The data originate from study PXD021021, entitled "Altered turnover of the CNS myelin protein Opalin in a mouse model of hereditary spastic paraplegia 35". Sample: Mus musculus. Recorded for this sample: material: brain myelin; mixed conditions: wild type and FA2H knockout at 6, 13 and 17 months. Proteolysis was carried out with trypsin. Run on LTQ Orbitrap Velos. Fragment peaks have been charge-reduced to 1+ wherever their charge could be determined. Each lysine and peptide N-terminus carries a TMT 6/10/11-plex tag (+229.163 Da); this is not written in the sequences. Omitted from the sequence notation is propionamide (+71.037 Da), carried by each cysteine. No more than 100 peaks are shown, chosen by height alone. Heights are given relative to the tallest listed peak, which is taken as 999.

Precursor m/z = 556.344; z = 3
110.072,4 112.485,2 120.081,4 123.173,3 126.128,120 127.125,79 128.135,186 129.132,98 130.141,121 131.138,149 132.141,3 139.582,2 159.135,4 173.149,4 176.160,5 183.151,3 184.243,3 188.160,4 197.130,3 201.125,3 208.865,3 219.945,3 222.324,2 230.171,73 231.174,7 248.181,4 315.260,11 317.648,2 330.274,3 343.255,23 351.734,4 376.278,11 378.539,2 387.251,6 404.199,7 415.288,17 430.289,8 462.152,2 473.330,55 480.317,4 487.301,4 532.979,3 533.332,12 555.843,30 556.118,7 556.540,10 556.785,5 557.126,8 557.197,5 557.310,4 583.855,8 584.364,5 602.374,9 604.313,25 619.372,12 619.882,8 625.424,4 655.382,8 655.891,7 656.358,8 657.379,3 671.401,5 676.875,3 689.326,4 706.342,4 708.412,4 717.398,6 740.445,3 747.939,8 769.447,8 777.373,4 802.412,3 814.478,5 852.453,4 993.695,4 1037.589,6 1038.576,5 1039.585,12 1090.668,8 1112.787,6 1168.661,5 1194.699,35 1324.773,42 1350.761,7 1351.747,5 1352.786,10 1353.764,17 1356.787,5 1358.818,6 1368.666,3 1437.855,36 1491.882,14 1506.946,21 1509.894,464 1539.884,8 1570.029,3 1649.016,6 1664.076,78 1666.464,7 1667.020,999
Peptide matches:
#1 LSFMKEPK: 90%
PTMs: only the fixed ones
Chemical formula: C69[13C]12H134N13[15N]3O18S
Bond coverage: 7 of 7
From protein: Ankyrin-2 (Ank2, Q8C8R3)
Observed mass: 1666.010 Da
Order not fixed by the main ion series: none
What each peak is: 120.081 F immonium, 126.128 tag reporter, 127.125 tag reporter, 128.135 tag reporter, 129.132 tag reporter, 130.141 tag reporter, 131.138 tag reporter, 132.141 tag reporter isotope, 230.171 intact tag, 231.174 intact tag isotope, 315.260 a1+, 343.255 b1+, 376.278 y1+, 430.289 b2+, 473.330 y2+, 480.317 y4++, 533.332 b5++, 584.364 y3-H2O+, 602.374 y3+, 619.372 y6++, 1090.668 y5+, 1194.699 b6+, 1324.773 y7+, 1667.020 p+